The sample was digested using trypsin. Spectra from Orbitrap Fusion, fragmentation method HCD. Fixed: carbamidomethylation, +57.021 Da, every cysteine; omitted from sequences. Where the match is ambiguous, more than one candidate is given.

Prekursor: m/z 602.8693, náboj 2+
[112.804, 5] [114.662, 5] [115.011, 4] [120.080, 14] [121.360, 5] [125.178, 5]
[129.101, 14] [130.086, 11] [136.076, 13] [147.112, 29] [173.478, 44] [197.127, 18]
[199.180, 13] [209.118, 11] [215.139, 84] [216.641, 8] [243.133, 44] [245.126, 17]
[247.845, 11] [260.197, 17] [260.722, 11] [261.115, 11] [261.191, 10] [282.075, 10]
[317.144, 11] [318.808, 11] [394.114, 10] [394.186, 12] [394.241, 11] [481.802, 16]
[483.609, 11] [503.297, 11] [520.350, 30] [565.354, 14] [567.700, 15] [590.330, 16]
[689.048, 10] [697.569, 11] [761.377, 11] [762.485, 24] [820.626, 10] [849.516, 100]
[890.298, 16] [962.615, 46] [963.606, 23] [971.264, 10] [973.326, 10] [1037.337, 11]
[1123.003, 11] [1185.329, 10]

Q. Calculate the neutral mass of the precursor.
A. Evaluating 2 × (m/z − 1.00728) gives 1203.724 Da.

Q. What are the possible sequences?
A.
1) ELISK(+114.04)FLLK: 99%

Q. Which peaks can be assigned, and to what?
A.
147.112: y1
260.197: y2
520.350: y4
762.485: y5
849.516: y6
962.615: y7
481.802: y7++
243.133: b2
129.101: y1-H2O
130.086: y1-NH3
215.139: a2
503.297: int(K(+114.04)FL)
590.330: int(ISK(+114.04)F)
120.080: imm. F

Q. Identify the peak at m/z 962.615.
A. The ion y7 accounts for m/z 962.615: the last 7 residues (ISKFLLK), charge 1+.

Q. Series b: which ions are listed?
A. b2.

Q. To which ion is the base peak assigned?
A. The ion at m/z 849.516 is y6, corresponding to the last 6 residues (SKFLLK), charge 1+.